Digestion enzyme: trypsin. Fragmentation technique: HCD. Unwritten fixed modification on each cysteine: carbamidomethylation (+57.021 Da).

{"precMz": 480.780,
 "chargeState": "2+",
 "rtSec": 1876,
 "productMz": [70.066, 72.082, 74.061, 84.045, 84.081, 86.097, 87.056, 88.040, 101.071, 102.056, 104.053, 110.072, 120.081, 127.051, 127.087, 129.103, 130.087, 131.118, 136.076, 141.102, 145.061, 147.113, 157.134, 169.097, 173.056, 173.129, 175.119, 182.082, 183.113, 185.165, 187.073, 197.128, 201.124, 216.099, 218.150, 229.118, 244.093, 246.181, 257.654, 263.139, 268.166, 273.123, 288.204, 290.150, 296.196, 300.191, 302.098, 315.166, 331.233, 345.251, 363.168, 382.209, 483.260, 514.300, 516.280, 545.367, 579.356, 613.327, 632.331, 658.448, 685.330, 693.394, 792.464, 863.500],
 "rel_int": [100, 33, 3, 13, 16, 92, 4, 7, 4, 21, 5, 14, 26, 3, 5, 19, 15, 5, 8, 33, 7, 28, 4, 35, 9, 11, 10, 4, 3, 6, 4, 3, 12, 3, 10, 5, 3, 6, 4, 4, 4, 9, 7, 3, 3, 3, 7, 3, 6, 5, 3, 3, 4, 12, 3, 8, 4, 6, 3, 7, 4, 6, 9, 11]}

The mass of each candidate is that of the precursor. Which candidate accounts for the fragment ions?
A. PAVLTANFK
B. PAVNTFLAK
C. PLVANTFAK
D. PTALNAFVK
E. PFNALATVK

It's B: PAVNTFLAK. Tally of matched b and y ions: 6 for A, 11 for B, 3 for C, 3 for D and 3 for E.

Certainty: 99%
Annotation: immonium P (70.066); immonium V (72.082); immonium T (74.061); immonium K-NH3 (84.081); immonium L/I (86.097); immonium N (87.056); immonium F (120.081); y1-H2O (129.103); y1-NH3 (130.087); a2 (141.102); y1 (147.113); b2 (169.097); y2-NH3 (201.124); int(NT) (216.099); y2 (218.150); b3 (268.166); int(VNT) (315.166); y3 (331.233); int(NTF) (363.168); b4 (382.209); b5 (483.260); y5 (579.356); y6 (693.394); y7 (792.464); y8 (863.500)